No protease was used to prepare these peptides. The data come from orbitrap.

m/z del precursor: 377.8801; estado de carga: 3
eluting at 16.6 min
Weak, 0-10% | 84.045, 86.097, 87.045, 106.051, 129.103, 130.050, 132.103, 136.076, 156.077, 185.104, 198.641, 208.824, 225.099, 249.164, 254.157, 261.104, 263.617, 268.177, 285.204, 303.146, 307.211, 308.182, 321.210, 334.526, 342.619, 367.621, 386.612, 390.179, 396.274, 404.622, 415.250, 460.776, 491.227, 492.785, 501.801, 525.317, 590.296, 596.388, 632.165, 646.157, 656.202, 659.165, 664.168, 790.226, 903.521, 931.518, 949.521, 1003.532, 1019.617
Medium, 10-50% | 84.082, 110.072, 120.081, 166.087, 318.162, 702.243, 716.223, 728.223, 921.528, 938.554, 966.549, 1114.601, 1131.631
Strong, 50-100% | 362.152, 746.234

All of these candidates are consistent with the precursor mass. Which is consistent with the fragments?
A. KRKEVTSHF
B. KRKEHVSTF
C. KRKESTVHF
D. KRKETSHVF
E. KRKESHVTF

A, KRKEVTSHF.

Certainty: 99%
Assignments: 120.081 -> F immonium, 1131.631 -> precursor, 938.554 -> a8, 110.072 -> H immonium, 166.087 -> y1, 966.549 -> b8, 84.082 -> K-NH3 immonium, 491.227 -> y4, 949.521 -> b8-NH3, 525.317 -> b4-NH3, 303.146 -> y2, 1003.532 -> y8, 84.045 -> E-H2O immonium, 268.177 -> b2-NH3, 415.250 -> b7++, 590.296 -> y5, 390.179 -> y3, 321.210 -> b5++, 396.274 -> b3-NH3, 198.641 -> b3-NH3++, 285.204 -> b2